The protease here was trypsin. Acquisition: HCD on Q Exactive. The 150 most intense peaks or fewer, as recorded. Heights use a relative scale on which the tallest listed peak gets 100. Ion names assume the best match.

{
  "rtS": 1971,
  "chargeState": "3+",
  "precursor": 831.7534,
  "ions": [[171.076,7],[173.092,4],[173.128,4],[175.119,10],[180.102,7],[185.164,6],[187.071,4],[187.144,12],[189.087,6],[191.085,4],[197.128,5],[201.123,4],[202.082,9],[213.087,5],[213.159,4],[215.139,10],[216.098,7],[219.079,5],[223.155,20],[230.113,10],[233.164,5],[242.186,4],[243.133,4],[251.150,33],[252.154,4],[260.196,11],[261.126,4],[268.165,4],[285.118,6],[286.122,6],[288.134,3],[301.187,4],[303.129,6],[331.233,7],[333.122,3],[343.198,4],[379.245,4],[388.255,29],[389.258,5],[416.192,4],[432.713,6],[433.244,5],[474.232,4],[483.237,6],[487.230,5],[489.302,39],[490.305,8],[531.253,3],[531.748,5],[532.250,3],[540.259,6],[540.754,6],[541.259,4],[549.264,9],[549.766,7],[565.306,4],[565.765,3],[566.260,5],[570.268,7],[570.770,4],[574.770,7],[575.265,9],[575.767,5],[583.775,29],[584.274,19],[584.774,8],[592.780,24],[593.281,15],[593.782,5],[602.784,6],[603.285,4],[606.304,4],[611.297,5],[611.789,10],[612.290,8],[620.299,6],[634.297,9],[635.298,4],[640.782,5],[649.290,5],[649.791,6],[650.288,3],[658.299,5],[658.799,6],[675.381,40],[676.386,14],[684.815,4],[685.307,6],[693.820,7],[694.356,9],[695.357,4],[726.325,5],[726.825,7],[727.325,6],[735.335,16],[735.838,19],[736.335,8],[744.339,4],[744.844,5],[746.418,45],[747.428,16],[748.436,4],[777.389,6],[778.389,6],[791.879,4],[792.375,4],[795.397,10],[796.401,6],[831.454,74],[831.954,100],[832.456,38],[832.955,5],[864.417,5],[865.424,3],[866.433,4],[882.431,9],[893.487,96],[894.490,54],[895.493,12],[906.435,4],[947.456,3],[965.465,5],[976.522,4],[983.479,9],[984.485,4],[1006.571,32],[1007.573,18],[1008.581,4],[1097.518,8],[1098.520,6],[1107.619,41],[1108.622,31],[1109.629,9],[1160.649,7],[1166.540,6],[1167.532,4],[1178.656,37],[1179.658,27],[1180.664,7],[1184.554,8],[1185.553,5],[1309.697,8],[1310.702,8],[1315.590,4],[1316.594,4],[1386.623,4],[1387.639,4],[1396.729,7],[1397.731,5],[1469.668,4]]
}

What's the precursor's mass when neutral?
Computed: 2492.238 Da. Method: (m/z − 1.00728) × 3.

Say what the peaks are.
y2 260.20
y3 331.23
y4 388.26
y5 489.30
y6 675.38
y7 746.42
y8 893.49
y9 1006.57
y10 1107.62
y11 1178.66
y12 1309.70
y13 1396.73
b2 251.15
b3 379.25
b5 565.31
b6 694.36
b7 795.40
b8 882.43
b9 983.48
b10 1097.52
b10^2+ 549.26
b11 1184.55
b11^2+ 592.78
b12 1315.59
b12^2+ 658.30
b13 1386.62
b13^2+ 693.82
b14^2+ 744.34
y2-18 242.19
y11-18 1160.65
b7-18 777.39
b8-18 864.42
b8-18^2+ 432.71
b9-18 965.47
b9-18^2+ 483.24
b10-18^2+ 540.26
b10-17^2+ 540.75
b11-18 1166.54
b11-18^2+ 583.78
b12-18^2+ 649.29
b12-17^2+ 649.79
b13-18^2+ 684.82
b13-17^2+ 685.31
b14-18 1469.67
b14-18^2+ 735.34
b15-18^2+ 791.88
b15-17^2+ 792.38
a2 223.16
int TS-18 171.08
int AT 173.09
int GE 187.07
int TI-28 187.14
int TS 189.09
int SM-28 191.09
int TI-18 197.13
int NS 202.08
int TI 215.14
int TN 216.10
int SM 219.08
int TGA 230.11
int STN-18 285.12
int WT 288.13
int STN 303.13
int NSM 333.12
int TGAL 343.20
int AWTG 416.19
int ATIF 433.24
b2 isotope 252.15
y4 isotope 389.26
y5 isotope 490.31
b10-17^2+ isotope 541.26
b10^2+ isotope 549.77
b11-18^2+ isotope 584.27
b11-18^2+ 2nd isotope 584.77
b11^2+ isotope 593.28
b11^2+ 2nd isotope 593.78
b12-17^2+ isotope 650.29
b12^2+ isotope 658.80
y6 isotope 676.39
b6 isotope 695.36
b14-18^2+ isotope 735.84
b14-18^2+ 2nd isotope 736.34
b14^2+ isotope 744.84
y7 isotope 747.43
y7 2nd isotope 748.44
b7-18 isotope 778.39
b7 isotope 796.40
b8-18 isotope 865.42
b8-18 2nd isotope 866.43
y8 isotope 894.49
y8 2nd isotope 895.49
b9 isotope 984.49
y9 isotope 1007.57
y9 2nd isotope 1008.58
b10 isotope 1098.52
y10 isotope 1108.62
y10 2nd isotope 1109.63
y11 isotope 1179.66
y11 2nd isotope 1180.66
b11 isotope 1185.55
y12 isotope 1310.70
b12 isotope 1316.59
y13 isotope 1397.73

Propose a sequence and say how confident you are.
HLKGEETSTNSMATIFAWTGALK [near certain]

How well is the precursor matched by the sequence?
The calculated value is m/z 831.7529, and the resulting error is +0.6 ppm.

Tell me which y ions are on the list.
y2, y3, y4, y5, y6, y7, y8, y9, y10, y11, y12 and y13.